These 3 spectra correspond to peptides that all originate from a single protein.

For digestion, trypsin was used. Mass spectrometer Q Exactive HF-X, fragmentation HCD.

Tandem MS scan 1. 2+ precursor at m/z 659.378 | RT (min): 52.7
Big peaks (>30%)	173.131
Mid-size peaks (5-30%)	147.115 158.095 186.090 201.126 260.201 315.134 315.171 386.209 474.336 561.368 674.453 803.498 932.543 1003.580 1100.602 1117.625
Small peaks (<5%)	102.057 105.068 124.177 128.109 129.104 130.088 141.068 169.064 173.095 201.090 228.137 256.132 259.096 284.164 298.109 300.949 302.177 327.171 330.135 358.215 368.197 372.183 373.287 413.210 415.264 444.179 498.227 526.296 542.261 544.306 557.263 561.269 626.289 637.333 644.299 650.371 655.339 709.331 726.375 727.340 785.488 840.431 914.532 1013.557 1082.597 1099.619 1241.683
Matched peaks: 102.057 Imm-E; 129.104 y1-H2O; 130.088 y1-NH3; 147.115 y1; 158.095 internal-NA-CO; 173.095 internal-AE-CO; 173.131 a2; 186.090 internal-NA; 201.090 internal-AE; 201.126 b2; 228.137 internal-IN; 259.096 internal-EE; 260.201 y2; 284.164 internal-IST-H2O; 302.177 internal-IST; 315.134 internal-NAE; 315.171 b3; 330.135 internal-AEE; 358.215 a4; 368.197 b4-H2O; 372.183 internal-EEI; 373.287 y3; 386.209 b4; 415.264 internal-ISTI; 444.179 internal-NAEE; 474.336 y4; 498.227 b5-NH3; 561.368 y5; 626.289 b6-H2O; 644.299 b6; 650.371 precursor-H2O++; 674.453 y6; 785.488 y7-H2O; 803.498 y7; 914.532 y8-H2O; 932.543 y8; 1003.580 y9; 1099.619 y10-H2O; 1100.602 y10-NH3; 1117.625 y10
ID: SINAEEISTIIK (0.99)

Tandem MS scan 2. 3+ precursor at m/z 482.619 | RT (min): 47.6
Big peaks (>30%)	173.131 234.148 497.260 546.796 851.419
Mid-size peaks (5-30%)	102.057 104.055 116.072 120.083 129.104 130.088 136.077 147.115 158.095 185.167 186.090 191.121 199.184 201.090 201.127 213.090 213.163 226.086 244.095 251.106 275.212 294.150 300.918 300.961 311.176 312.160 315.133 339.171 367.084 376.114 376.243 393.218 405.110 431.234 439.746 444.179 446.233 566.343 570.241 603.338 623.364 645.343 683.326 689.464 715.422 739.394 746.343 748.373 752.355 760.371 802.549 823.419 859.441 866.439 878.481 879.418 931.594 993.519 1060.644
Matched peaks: 102.057 Imm-E; 129.104 y1-H2O; 130.088 y1-NH3; 147.115 y1; 173.131 a2; 201.127 b2; 275.212 y2; 315.133 internal-NAE; 444.179 internal-NAEE; 566.343 y10++; 623.364 y11++; 689.464 y6; 802.549 y7; 931.594 y8; 1060.644 y9
ID: SINAEEISTIIKK (0.99)
Further peaks fit a co-eluting peptide: ENIVDYLRPDSK, charge 3, m/z 483.59; its peaks: 234.148 y2; 244.095 b2; 446.233 y4; 715.422 y6; 878.481 y7; 993.519 y8

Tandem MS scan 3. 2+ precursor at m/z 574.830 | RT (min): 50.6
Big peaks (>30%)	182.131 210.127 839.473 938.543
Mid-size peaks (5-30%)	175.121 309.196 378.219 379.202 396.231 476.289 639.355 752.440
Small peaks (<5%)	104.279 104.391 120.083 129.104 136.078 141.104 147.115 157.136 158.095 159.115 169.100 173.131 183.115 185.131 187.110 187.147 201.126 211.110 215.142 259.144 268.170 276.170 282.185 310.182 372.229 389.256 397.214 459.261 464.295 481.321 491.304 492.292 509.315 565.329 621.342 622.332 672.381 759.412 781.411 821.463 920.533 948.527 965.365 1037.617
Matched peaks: 136.078 Imm-Y; 158.095 y1-NH3; 159.115 internal-VS-CO; 169.100 internal-VS-H2O; 173.131 internal-SL-CO; 175.121 y1; 183.115 a2; 187.110 internal-VS; 187.147 internal-LT-CO; 201.126 internal-SL; 211.110 b2; 215.142 internal-LT; 259.144 y2-NH3; 276.170 y2; 282.185 a3; 310.182 b3; 372.229 y3-NH3; 379.202 b4-H2O; 389.256 y3; 397.214 b4; 459.261 y4-NH3; 476.289 y4; 492.292 b5-H2O; 621.342 y5-H2O; 622.332 y5-NH3; 639.355 y5; 752.440 y6; 821.463 y7-H2O; 839.473 y7; 920.533 y8-H2O; 938.543 y8; 1037.617 y9
ID: [Gln->pyro-Glu]-QVVSLYSLTR (0.99)

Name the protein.
ATP synthase subunit alpha (atpA, A0A1D2K0N9, Brochothrix thermosphacta).

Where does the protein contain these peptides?
SINAEEISTIIK (2-13), SINAEEISTIIKK (2-14), QVVSLYSLTR (433-442).

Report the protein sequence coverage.
The peptides cover 23 of the 503 residues, i.e. 5%.